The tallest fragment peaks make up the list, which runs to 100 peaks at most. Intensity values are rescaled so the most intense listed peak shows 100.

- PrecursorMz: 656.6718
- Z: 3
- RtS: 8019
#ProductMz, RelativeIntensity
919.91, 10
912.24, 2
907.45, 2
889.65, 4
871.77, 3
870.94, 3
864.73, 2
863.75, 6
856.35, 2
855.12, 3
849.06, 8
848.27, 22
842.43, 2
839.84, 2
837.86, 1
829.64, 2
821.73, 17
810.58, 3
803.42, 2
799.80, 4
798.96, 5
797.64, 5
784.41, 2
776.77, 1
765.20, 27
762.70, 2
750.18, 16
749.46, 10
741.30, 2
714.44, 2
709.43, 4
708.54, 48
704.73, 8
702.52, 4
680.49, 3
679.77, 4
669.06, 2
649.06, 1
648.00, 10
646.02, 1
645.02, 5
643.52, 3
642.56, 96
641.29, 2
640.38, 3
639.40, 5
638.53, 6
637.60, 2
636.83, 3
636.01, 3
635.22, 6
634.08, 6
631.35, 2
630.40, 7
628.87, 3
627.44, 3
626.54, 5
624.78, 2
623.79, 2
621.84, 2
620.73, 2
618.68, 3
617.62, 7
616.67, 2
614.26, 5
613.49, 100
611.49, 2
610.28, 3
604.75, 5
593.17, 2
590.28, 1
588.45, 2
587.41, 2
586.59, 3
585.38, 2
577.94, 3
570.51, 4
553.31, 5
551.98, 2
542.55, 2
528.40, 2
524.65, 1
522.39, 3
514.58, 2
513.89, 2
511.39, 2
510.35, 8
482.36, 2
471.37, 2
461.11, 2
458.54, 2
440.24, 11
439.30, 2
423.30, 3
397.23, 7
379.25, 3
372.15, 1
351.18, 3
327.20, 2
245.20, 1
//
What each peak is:
  351.18 y3
  708.54 y14++
  765.20 y15++
  821.73 y16++
  919.91 y18++
  613.49 y18+++
  327.20 b3
  440.24 b4
  553.31 b5
  610.28 b6
Best hit: [Carbamyl]-SPVILGVSEGAGRYMGGFK, probability 85%
Elemental formula: C87H138N24O26S
Calculated mass: 1966.9935 Da
Error: +0.0 ppm
Matched intensity: 36%
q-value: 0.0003
From protein: Probable fructose-bisphosphate aldolase (fbaA, P13243)
Residues: 43-61
Protein's organism: Bacillus subtilis
Precursor neutral mass: 1966.994 Da
Order taken from the database: P2-V3, V7-G16, G17-K19

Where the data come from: The biological source of the sample is Bacillus subtilis subsp. subtilis str. 168. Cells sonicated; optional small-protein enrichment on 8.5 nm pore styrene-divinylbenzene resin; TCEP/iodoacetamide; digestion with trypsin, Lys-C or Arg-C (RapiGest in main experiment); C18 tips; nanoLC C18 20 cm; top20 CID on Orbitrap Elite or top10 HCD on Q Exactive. Conditions of this sample: strain: 168 trp+; material: cells; extract: Lys-C digest; method: LTQ Orbitrap Elite, CID. Enzyme: trypsin. Which fragmentation method? CID. Fragments were measured at unit resolution, so match them within 0.5 m/z.